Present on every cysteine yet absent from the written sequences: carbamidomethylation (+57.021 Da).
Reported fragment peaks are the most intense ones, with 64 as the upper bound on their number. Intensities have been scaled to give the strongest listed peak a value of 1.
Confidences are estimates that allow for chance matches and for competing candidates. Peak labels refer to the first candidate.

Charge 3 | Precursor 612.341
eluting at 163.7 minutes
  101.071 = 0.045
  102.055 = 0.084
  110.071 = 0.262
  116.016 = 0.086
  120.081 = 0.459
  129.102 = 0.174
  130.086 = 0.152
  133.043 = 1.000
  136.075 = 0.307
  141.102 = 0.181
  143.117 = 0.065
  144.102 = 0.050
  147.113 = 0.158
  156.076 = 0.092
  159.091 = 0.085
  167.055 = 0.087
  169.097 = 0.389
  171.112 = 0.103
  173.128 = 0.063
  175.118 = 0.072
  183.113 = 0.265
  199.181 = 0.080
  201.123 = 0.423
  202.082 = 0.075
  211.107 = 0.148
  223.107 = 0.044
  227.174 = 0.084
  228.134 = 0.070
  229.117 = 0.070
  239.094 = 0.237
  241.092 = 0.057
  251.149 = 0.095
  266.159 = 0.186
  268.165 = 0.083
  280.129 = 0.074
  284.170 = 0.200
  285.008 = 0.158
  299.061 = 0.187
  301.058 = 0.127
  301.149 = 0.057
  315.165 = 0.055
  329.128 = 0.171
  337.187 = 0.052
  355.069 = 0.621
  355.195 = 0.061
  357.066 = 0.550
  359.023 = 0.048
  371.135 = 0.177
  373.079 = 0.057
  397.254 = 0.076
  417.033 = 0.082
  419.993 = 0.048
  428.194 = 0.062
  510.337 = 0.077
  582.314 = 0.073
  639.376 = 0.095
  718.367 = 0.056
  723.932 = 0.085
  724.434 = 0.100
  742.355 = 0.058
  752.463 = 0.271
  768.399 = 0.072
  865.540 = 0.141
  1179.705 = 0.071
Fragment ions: {"147.113": "y1", "284.170": "y2", "397.254": "y3", "510.337": "y4", "639.376": "y5", "752.463": "y6", "865.540": "y7", "1179.705": "y10", "723.932": "y13++", "229.117": "b2", "129.102": "y1-H2O", "130.086": "y1-NH3", "266.159": "y2-H2O", "211.107": "b2-H2O", "371.135": "b3-H2O", "102.055": "a1", "201.123": "a2", "268.165": "internal PAV", "301.149": "internal VSN", "315.165": "internal SNL", "329.128": "internal CPA", "355.195": "internal PAVS", "428.194": "internal VCPA", "110.071": "immonium H", "133.043": "immonium C(cam)", "724.434": "y13++ isotope"}
Peptide call: EVCPAVSNLILELLHK - 0.99
PTMs: only the fixed ones
Share of listed intensity explained: 45%
Backbone bonds with an ion: 10 of 15
Measured neutral mass: 1834.001 Da
Order not fixed by the main ion series: E1-V2, P4-V6, S7-L9

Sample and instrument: The peptides come from proteins digested with trypsin. Setup: Q Exactive, HCD.